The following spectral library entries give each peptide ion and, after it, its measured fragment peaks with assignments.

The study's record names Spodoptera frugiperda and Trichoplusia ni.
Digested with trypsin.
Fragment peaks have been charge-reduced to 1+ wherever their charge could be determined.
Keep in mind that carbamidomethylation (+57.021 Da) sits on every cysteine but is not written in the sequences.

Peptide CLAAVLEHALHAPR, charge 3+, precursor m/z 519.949
110.0716:100.0 <imm H>
115.0869:4.7 <internal AA-CO>
120.0810:22.1
129.1024:9.5
130.0865:6.9
133.0431:18.8 <a1>
136.0757:13.0
143.0817:5.3 <internal AA>
143.1180:5.7 <internal AV-CO>
147.1128:9.0
155.1179:10.5
158.0924:6.1 <y1-NH3>
159.0919:6.0
161.0379:9.2
171.1129:6.2 <internal AV>
175.1191:25.1 <y1>
180.0768:23.5
183.1130:7.3
185.0557:5.7
185.1286:4.5 <internal LA>
197.1286:8.0
201.1052:6.8
201.1237:6.9
203.0663:4.6
208.0717:39.9
209.1042:6.6 <internal HA>
225.0982:16.3
229.1000:12.0
231.0613:6.6
242.1500:15.5 <internal AAV>
246.1271:84.0 <a2>
272.1724:14.1 <y2>
274.1221:16.5 <b2>
321.1555:11.0
343.2083:14.0 <y3>
345.1591:14.5 <b3>
345.2228:5.1
421.2187:7.4
476.2616:5.2
480.2679:18.7 <y4>
525.2449:25.9
550.2587:5.8
593.3510:22.0 <y5>
604.3157:5.6
609.3341:17.5
621.2973:32.1
638.3312:8.6
664.3889:28.7 <y6>
685.2966:8.0
696.3668:23.1
720.3669:20.2
741.3640:9.0
775.3873:14.2
790.4043:4.9
801.4474:53.6 <y7>
809.4506:5.2
813.4565:18.4
857.4244:9.7
912.4793:7.6 <y8-H2O>
930.4908:28.5 <y8>
1043.5781:32.7 <y9>
1142.6436:11.4 <y10>
1213.6812:9.8 <y11>
1284.7162:17.3 <y12>
Probability correct: 0.99

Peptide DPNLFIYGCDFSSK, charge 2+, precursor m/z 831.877
120.0809:25.7 <imm F>
129.1023:13.7 <y1-H2O>
130.0863:7.1 <y1-NH3>
133.0430:5.1 <imm C(cam)>
136.0756:9.9 <imm Y>
143.0814:4.7
147.1127:14.1 <y1>
167.0812:6.0
174.0549:5.0
185.0920:25.2 <a2>
195.0764:10.8 <b2-H2O>
200.1393:17.1 <internal NL-CO>
212.1029:51.3 <internal PN>
213.0869:44.4 <b2>
216.1341:5.0 <y2-H2O>
218.0593:4.5 <internal GC>
228.1340:10.3 <internal NL>
233.1647:11.7 <internal LF-CO>
234.1449:17.6 <y2>
261.1598:14.4 <internal LF>
276.0648:8.7 <internal CD>
290.1111:7.6
292.0927:10.0
299.1350:9.2 <a3>
309.1191:15.6 <b3-H2O>
310.1013:11.6 <b3-NH3>
321.1765:32.9 <y3>
325.1866:28.7 <internal PNL>
327.1301:100.0 <b3>
333.0861:15.1 <internal GCD>
361.1501:8.8
375.2006:8.8 <internal NLF>
381.1230:7.1 <internal YGC>
394.2087:4.4
395.1911:10.1
412.2191:31.0 <a4>
422.2037:6.7 <b4-H2O>
423.1888:8.2 <b4-NH3>
427.2343:10.6
440.2139:50.8 <b4>
444.2620:5.2
450.2355:5.0 <y4-H2O>
452.1594:5.0
455.2219:6.4
468.2455:38.5 <y4>
472.2577:6.3 <internal PNLF>
480.1536:4.7 <internal GCDF>
496.1489:19.2 <internal YGCD>
542.2610:13.7
559.2881:8.1 <a5>
570.2592:8.0 <b5-NH3>
583.2711:17.6 <y5>
587.2822:26.4 <b5>
615.2211:6.3
643.2171:6.4
700.3658:5.7 <b6>
714.4023:9.2
743.3009:13.4 <y6>
800.3231:52.5 <y7>
945.3771:5.6 <y8-H2O>
963.3860:76.7 <y8>
1076.4701:43.9 <y9>
1223.5388:44.4 <y10>
1336.6256:7.5 <y11>
Probability correct: 0.99

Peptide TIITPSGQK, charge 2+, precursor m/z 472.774
110.0716:10.5
112.0872:1.7
115.0868:1.9
120.0810:17.2
129.1024:8.2 <y1-H2O>
130.0864:3.0 <y1-NH3>
136.0757:9.2
142.1227:5.1
143.1177:3.8
147.1128:4.7 <y1>
156.0765:2.4
158.0924:4.2
162.0914:5.0
166.0613:1.6
169.1335:3.7
171.1129:2.8 <internal TP-CO>
173.1285:2.1
174.0873:2.1
175.1190:8.5
185.0923:2.0 <internal PS>
186.1237:4.2
187.1441:100.0 <a2>
197.1284:2.5 <b2-H2O>
199.1077:2.3 <internal TP>
199.1803:1.6
202.0823:2.9
207.1128:59.2
215.1389:23.9 <b2>
235.1069:8.0
251.1030:8.5
258.1440:2.1 <y2-NH3>
258.6424:2.4 <y5(2+)>
259.1409:2.7
272.1354:2.0
275.1714:2.0 <y2>
279.0977:1.6
289.1617:2.2
325.1526:1.5
329.1569:3.6
332.1927:6.2 <y3>
346.1831:16.0
370.1712:6.7 <internal PSGQ>
388.1833:2.1
419.2261:3.9 <y4>
483.2676:4.8
498.2667:2.7 <y5-H2O>
499.2534:2.1 <y5-NH3>
509.2470:10.5
516.2777:40.7 <y5>
573.2988:2.3
596.2782:13.1
599.3108:3.2 <y6-H2O>
617.3251:14.0 <y6>
627.3102:1.8
646.3311:3.8
664.4034:2.1
692.3109:1.9
693.2938:8.8
695.3337:2.3
710.3207:24.5
712.4163:1.9
730.4090:20.8 <y7>
745.3998:2.1
832.3939:1.6
Probability correct: 0.99

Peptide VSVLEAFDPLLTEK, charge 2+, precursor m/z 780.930
110.0714:22.3
120.0810:78.4 <imm F>
129.1022:35.7 <y1-H2O>
130.0866:16.7 <y1-NH3>
133.0860:30.7
136.0757:53.1
141.1024:11.9
147.1130:34.4 <y1>
155.0814:14.8
159.1131:14.9 <a2>
165.0547:17.4
169.0974:19.4 <b2-H2O>
173.1285:10.4
175.1190:27.1
182.0809:27.5
183.0556:9.4
183.1491:24.3
185.1651:31.1
187.1078:36.7 <b2>
193.0975:9.0
199.1808:26.9
201.1235:15.6
204.1344:8.1
207.1131:21.3
211.1440:23.4
213.0876:9.7
213.1600:24.8
215.1389:18.7
225.1231:10.3
226.1186:18.6
227.1754:9.1
229.1182:8.1
235.1087:9.3
239.1032:9.2
243.1339:36.6
247.1269:10.5
258.1451:14.0 <y2-H2O>
268.1657:81.4 <b3-H2O>
283.1266:16.4
286.1765:18.6 <b3>
294.1454:48.0
302.1481:12.1
312.1554:44.4
314.1713:12.7 <internal LEA>
324.2273:13.2 <internal PLL>
332.1632:10.1
339.2020:17.7
377.2035:37.5 <y3>
383.1918:42.9
401.2028:14.9
411.2257:10.4
431.1906:14.4 <internal AFDP>
490.2878:21.8 <y4>
700.4244:100.0 <y6>
713.3129:23.8
742.3552:26.0
745.3928:43.7
815.4532:10.5 <y7>
945.5113:9.6
962.5184:16.7 <y8>
1033.5574:31.1 <y9>
1162.5970:28.8 <y10>
1192.6292:8.9
1275.6921:10.5 <y11>
Probability correct: 0.99

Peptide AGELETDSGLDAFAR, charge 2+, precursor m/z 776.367
110.0715:8.8
120.0808:11.7 <imm F>
129.0659:48.8 <b2>
129.1022:41.8
130.0498:7.4
130.0863:4.1
136.0756:15.8
147.1126:6.7
155.0812:5.2
169.1333:8.6
175.1188:33.0 <y1>
187.0711:31.0 <internal GE>
195.0760:5.3
197.1283:16.6
212.1022:18.0
213.0867:9.1
215.1388:19.9 <internal EL-CO>
217.1360:16.3
225.1229:7.0 <internal EL-H2O>
229.1305:5.3 <y2-NH3>
230.1131:13.5 <a3>
233.1304:19.9
242.1496:5.5
243.1335:35.4 <internal EL>
245.1296:7.4
246.1557:12.3 <y2>
258.1082:100.0 <b3>
261.1251:10.5
300.1550:17.2 <internal GEL>
325.1863:15.3
326.1651:7.0
342.1283:8.7
343.1970:10.6 <a4>
371.1924:12.2 <b4>
387.1502:5.4
393.2234:9.9 <y3>
454.2732:4.8
455.2149:5.8
464.2614:55.2 <y4>
471.2921:42.7
500.2351:4.5 <b5>
579.2873:16.5 <y5>
692.3763:5.9 <y6>
703.3492:5.8
717.3192:4.4
719.3445:7.1
731.4112:4.6
749.3927:23.3 <y7>
788.4342:13.3
832.4302:5.2
836.4243:57.5 <y8>
893.5542:4.2
903.4672:5.3
951.4570:38.8 <y9>
988.5228:5.2
1004.5144:5.0
1034.4871:9.7 <y10-H2O>
1052.4987:64.8 <y10>
1062.5205:5.8
1132.5436:5.4
1163.5309:14.7 <y11-H2O>
1181.5414:39.7 <y11>
1290.6400:5.5
1294.6271:10.2 <y12>
Probability correct: 0.99